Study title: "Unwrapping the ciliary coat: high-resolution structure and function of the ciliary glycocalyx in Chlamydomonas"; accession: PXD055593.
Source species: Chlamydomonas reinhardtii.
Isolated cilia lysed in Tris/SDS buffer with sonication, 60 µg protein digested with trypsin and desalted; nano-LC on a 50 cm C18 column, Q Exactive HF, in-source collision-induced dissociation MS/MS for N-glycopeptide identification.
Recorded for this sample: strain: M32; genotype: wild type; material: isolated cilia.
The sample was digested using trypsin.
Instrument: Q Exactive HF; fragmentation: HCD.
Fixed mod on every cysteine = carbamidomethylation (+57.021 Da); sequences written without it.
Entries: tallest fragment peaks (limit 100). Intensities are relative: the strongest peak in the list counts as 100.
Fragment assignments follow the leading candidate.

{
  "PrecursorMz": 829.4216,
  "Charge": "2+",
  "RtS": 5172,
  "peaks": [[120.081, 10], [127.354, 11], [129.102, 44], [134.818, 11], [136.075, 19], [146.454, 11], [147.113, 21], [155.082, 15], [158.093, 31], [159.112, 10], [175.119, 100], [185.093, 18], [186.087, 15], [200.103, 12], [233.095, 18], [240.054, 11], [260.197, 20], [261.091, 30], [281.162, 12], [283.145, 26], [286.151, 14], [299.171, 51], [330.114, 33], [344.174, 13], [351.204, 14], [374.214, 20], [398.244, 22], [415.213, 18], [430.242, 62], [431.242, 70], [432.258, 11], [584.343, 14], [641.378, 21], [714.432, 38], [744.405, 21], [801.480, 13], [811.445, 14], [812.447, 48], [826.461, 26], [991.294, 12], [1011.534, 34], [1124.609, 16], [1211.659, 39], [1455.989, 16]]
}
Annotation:
  158.093 y1-NH3
  175.119 y1
  233.095 a2
  261.091 b2
  286.151 y2-NH3
  299.171 int. LGQ
  330.114 b3-H2O
  374.214 y3
  584.343 y5
  641.378 y6
  826.461 y8
  1011.534 y10
  1124.609 y11
  1211.659 y12
Peptide candidates:
1. MESVSLGQGQGPIAQR, probability 0.99
Modified residues: none; Molecular formula: C68H116N22O24S; Calculated monoisotopic mass: 1656.8254 Da; Mass error: +2.0 ppm; Intensity explained: 41%; Cleavages seen: 9 of 15; Measured neutral mass: 1656.829 Da